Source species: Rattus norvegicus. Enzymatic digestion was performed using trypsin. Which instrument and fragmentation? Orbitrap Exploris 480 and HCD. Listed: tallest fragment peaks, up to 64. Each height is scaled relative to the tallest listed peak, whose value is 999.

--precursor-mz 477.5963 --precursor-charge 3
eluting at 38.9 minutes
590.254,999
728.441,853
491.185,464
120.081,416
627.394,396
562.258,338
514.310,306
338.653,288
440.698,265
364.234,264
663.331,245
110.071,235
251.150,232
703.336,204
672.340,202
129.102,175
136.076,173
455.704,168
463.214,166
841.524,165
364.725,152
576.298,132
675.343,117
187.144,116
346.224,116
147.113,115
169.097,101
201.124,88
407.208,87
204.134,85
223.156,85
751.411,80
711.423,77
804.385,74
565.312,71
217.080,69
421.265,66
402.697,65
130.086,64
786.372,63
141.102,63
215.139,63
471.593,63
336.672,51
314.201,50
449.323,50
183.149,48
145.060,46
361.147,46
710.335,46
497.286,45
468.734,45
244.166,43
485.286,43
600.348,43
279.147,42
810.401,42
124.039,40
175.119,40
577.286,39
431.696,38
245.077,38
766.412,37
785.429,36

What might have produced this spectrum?
RGC[+45.9877]AGVITLNRPK
Probability: 0.99

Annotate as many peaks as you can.
  129.102 y1-18
  130.086 y1-17
  147.113 y1
  187.144 IT-28 internal
  215.139 IT internal
  244.166 y2
  314.201 y5^2
  364.725 y6^2
  402.697 b8^2
  421.265 y7^2
  471.593 parent-18^3
  485.286 TLNR internal
  491.185 b5
  497.286 y4-17
  514.310 y4
  562.258 a6
  590.254 b6
  627.394 y5
  675.343 a7
  703.336 b7
  728.441 y6
  786.372 b8-18
  804.385 b8
  841.524 y7
Probably mixed in: SGFSLGSDGK, 2+, precursor 477.73. Ions: b2 145.060, y2 204.134, y5 463.214, y6 576.298, y7 663.331, y8 810.401